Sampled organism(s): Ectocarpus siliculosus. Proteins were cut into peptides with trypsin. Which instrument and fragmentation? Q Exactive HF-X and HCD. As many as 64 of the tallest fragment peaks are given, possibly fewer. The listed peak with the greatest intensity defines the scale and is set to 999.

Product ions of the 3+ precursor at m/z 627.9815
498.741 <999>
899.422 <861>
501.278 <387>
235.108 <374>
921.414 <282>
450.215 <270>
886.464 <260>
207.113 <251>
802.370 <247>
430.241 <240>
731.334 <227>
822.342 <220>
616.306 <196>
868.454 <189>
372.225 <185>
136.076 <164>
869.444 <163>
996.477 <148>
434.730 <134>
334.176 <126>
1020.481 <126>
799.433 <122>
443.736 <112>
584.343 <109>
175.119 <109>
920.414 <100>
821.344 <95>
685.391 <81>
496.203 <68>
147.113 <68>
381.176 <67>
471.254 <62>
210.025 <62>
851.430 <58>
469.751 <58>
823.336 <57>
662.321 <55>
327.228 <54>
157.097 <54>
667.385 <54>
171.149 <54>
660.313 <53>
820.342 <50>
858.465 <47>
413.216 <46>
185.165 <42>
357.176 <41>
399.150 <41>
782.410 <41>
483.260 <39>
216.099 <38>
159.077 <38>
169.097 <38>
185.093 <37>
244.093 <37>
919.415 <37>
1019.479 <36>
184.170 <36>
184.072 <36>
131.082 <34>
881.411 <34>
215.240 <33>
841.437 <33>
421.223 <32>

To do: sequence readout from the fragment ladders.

A neutral mass of 1880.923 Da follows from the precursor at m/z 627.9815 with charge 3+.

y ladder, read from the C-terminal end, beginning with water plus a proton (19.018):
y1 175.119: +156.101 = R
y(n) 430.241: +255.122 = an unread stretch
y(n) 501.278: +71.037 = A
y(n) 616.306: +115.028 = D
y(n) 731.334: +115.028 = D
y(n) 802.370: +71.036 = A
y(n) 899.422: +97.052 = P
y(n) 996.477: +97.055 = P
MH+ minus the last y ion: 885.45 = an unread stretch

b ions read from the N-terminal end; the starting point is a proton (1.007):
b(n) 471.254: +470.247 = an unread stretch
b(n) 584.343: +113.089 = L/I
b(n) 685.391: +101.048 = T
b(n) 799.433: +114.042 = N
b(n) 886.464: +87.031 = S

That gives [470.247 Da]LTNSPPADDA[255.122 Da]R; these steps do not settle the rest. L = Leu or Ile.

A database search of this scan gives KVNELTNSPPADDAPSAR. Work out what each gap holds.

Gap 470.247 -> KVNE (470.249)
Gap 255.122 -> PSA (255.122)
The peptide's calculated mass is 1880.923 Da.

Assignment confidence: 0.99
Fragment matches:
y1: 175.119
y4: 430.241
y5: 501.278
y6: 616.306
y7: 731.334
y8: 802.370
y9: 899.422
y9++: 450.215
y10: 996.477
y10++: 498.741
b4: 471.254
b5: 584.343
b6: 685.391
b7: 799.433
b8: 886.464
b8++: 443.736
y4-NH3: 413.216
y4-NH3++: 207.113
y9-H2O: 881.411
b6-H2O: 667.385
b7-NH3: 782.410
b8-H2O: 868.454
b8-NH3: 869.444
b8-H2O++: 434.730
a8: 858.465
int. SA-CO: 131.082
int. SP-CO: 157.097
int. SA: 159.077
int. PA: 169.097
int. SP: 185.093
int. TN: 216.099
int. NE: 244.093
int. NEL: 357.176
int. PPAD: 381.176
int. PADD: 399.150
int. PPADD: 496.203